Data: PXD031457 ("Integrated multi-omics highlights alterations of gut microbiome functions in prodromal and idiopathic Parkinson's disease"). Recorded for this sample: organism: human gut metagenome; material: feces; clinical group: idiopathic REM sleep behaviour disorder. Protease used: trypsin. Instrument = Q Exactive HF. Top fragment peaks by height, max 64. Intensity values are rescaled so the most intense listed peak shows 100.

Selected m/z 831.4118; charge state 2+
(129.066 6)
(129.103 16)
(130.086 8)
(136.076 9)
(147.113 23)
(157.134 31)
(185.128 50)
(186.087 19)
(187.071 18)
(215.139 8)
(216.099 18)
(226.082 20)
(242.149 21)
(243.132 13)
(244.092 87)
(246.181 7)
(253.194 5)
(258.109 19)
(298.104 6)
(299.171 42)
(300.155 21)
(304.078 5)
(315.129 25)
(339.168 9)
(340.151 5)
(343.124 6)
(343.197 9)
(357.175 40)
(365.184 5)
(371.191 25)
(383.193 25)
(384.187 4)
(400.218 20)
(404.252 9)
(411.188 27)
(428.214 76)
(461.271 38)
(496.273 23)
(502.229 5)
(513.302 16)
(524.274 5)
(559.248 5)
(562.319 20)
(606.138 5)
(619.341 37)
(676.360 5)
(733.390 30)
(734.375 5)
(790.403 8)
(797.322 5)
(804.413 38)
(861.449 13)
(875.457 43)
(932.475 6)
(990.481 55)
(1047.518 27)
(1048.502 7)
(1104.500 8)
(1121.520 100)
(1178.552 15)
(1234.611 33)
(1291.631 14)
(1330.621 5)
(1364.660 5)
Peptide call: LANEIMDAANGTGSAVK (confidence 0.99)
Precursor error: +0.0 ppm
Intensity explained: 76%
Matched peaks: 1121.520 y12, 244.092 internal-NE, 428.214 b4, 990.481 y11, 185.128 b2, 875.457 y10, 299.171 b3, 357.175 internal-NEI, 461.271 y5, 804.413 y9, 619.341 y7, 1234.611 y13, 157.134 a2, 733.390 y8, 411.188 b4-NH3, 315.129 internal-ANE, 147.113 y1, 226.082 internal-NE-H2O, 562.319 y6, 400.218 a4, 258.109 internal-DAA, 186.087 internal-AN, 216.099 internal-GTG, 187.071 internal-DA, 129.103 y1-H2O, 243.132 internal-EI, 404.252 y4, 339.168 internal-NEI-H2O, 215.139 internal-EI-CO, 130.086 y1-NH3, 1104.500 y12-NH3, 246.181 y2, 524.274 b5-NH3